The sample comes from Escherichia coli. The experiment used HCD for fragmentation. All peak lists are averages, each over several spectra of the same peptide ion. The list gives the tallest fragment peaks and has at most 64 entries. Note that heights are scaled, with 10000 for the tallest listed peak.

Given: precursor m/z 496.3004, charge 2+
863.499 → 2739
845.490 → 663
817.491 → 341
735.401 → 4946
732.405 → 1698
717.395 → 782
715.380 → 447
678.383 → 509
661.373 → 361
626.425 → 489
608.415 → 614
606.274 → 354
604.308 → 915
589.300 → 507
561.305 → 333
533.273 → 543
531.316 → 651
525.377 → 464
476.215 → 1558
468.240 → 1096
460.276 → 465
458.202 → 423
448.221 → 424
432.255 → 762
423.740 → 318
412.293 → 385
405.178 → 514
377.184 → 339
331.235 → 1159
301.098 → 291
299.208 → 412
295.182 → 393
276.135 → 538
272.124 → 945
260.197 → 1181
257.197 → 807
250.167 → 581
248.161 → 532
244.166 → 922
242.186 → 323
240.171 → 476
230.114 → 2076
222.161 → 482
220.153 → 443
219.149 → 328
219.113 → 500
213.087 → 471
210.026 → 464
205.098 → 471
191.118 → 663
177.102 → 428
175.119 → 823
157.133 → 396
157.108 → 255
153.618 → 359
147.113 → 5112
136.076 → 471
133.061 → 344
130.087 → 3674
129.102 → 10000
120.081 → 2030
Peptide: KKGFAEAIK (near certain, 99%)
PTMs: none
Formula: C46H78N12O12
Share of listed intensity explained: 70%
Source protein: Galactofuranose-binding protein YtfQ (ytfQ, P39325)
Protein positions: 168-176
Organism: Escherichia coli
Matched peaks:
863.499 → 2739 [y8]
845.490 → 663 [b8]
817.491 → 341 [a8]
735.401 → 4946 [y7]
732.405 → 1698 [b7]
717.395 → 782 [y7-18]
715.380 → 447 [b7-17]
678.383 → 509 [y6]
661.373 → 361 [b6]
626.425 → 489 [none]
608.415 → 614 [none]
606.274 → 354 [none]
604.308 → 915 [none]
589.300 → 507 [none]
561.305 → 333 [none]
533.273 → 543 [none]
531.316 → 651 [y5]
525.377 → 464 [none]
476.215 → 1558 [none]
468.240 → 1096 [none]
460.276 → 465 [y4]
458.202 → 423 [none]
448.221 → 424 [none]
432.255 → 762 [y8^2]
423.740 → 318 [y8-17^2]
412.293 → 385 [none]
405.178 → 514 [int GFAE]
377.184 → 339 [none]
331.235 → 1159 [y3]
301.098 → 291 [none]
299.208 → 412 [none]
295.182 → 393 [none]
276.135 → 538 [int GFA]
272.124 → 945 [int AEA]
260.197 → 1181 [y2]
257.197 → 807 [b2]
250.167 → 581 [none]
248.161 → 532 [none]
244.166 → 922 [none]
242.186 → 323 [y2-18]
240.171 → 476 [b2-17]
230.114 → 2076 [none]
222.161 → 482 [none]
220.153 → 443 [none]
219.149 → 328 [none]
219.113 → 500 [int FA]
213.087 → 471 [none]
210.026 → 464 [none]
205.098 → 471 [int GF]
191.118 → 663 [int FA-28]
177.102 → 428 [int GF-28]
175.119 → 823 [none]
157.133 → 396 [none]
157.108 → 255 [none]
153.618 → 359 [none]
147.113 → 5112 [y1]
136.076 → 471 [none]
133.061 → 344 [none]
130.087 → 3674 [y1-17]
129.102 → 10000 [y1-18]
120.081 → 2030 [immonium F]